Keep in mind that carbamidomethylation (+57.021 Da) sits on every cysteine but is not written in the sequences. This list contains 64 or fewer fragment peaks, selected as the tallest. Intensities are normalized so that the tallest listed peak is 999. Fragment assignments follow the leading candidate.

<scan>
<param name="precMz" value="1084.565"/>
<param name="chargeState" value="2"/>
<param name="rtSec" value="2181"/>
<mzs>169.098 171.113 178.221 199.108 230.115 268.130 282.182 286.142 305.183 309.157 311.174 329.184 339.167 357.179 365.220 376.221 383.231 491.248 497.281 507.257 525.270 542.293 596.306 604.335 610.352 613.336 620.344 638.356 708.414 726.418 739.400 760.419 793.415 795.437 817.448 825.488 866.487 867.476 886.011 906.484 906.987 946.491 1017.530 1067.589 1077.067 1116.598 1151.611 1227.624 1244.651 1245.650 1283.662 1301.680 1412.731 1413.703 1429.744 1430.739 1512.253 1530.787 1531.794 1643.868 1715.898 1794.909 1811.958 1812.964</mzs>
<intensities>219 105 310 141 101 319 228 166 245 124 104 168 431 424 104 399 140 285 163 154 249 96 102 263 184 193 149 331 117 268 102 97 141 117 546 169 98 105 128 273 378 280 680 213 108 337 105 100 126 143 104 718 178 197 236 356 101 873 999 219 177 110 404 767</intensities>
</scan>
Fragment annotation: 169.10 int(AP); 171.11 a2; 199.11 b2; 230.12 int(TQ); 268.13 b3-H2O; 282.18 int(PAI); 286.14 b3; 305.18 y3; 329.18 a4; 339.17 b4-H2O; 357.18 b4; 376.22 y4; 383.23 int(PAIT); 491.25 y5; 507.26 b6-H2O; 525.27 b6; 604.34 y6; 620.34 b7-H2O; 638.36 b7; 739.40 b8; 760.42 y8; 817.45 y9; 906.48 y19(2+); 906.99 y19(2+) 13C; 946.49 y10; 1017.53 y11; 1116.60 y12; 1151.61 b12; 1227.62 y13-NH3; 1244.65 y13; 1245.65 y13 13C; 1283.66 y14-H2O; 1301.68 y14; 1429.74 y15; 1430.74 y15 13C; 1530.79 y16; 1531.79 y16 13C; 1643.87 y17; 1811.96 y19; 1812.96 y19 13C
Best hit: PTSAPAITQGQVAEGGVLDASAK
Estimated confidence: high
Next best: none close
Mods: none
Elemental formula: C92H154N26O34
Matched intensity: 77%
Neutral mass: 2167.115 Da

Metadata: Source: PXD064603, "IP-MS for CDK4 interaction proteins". Sample origin: Homo sapiens. Digestion was done with trypsin. Instrument: Orbitrap Fusion Lumos, HCD.